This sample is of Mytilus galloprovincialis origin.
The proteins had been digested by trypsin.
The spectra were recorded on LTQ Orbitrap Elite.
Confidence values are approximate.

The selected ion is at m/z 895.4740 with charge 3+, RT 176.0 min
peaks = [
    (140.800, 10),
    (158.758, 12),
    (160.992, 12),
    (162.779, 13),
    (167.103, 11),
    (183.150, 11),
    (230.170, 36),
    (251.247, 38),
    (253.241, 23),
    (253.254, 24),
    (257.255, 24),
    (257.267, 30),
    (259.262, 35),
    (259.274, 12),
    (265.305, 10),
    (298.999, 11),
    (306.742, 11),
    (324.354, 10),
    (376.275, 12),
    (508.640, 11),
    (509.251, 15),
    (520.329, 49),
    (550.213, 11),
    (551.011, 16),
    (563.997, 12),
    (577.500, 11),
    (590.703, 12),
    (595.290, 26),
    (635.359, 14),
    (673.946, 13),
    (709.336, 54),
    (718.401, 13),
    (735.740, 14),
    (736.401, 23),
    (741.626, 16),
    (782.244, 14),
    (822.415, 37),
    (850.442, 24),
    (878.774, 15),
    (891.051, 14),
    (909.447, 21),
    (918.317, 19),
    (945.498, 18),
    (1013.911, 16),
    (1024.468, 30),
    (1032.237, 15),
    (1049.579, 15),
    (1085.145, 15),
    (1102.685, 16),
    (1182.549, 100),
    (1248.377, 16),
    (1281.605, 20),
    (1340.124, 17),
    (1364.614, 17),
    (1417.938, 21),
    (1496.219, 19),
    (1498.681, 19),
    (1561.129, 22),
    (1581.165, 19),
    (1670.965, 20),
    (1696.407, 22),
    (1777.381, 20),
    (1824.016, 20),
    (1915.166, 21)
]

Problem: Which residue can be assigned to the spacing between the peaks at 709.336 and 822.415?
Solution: Gap of 113.079 observed, consistent with residue mass 113.084 for leucine or isoleucine (L/I).

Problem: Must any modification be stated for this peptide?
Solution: Yes. On the peptide: a TMT 6/10/11-plex tag on the N-terminus and a TMT 6/10/11-plex tag on K22.

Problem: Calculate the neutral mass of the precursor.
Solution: Multiplying (m/z − 1.00728) by 3 gives a neutral mass of 2683.400 Da.

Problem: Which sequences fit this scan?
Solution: (tmt)-YSDGGLSDTGVLVDLINTDGSK(tmt)
Estimated confidence: 99%
Other contenders: -

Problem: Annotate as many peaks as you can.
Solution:
- 1182.549: b10
- 709.336: b5
- 520.329: y3
- 822.415: b6
- 230.170: cleaved tag
- 1024.468: b8
- 595.290: b3
- 850.442: y6
- 736.401: y5
- 909.447: b7
- 1281.605: b11
- 635.359: y4
- 718.401: y5-18
- 376.275: y1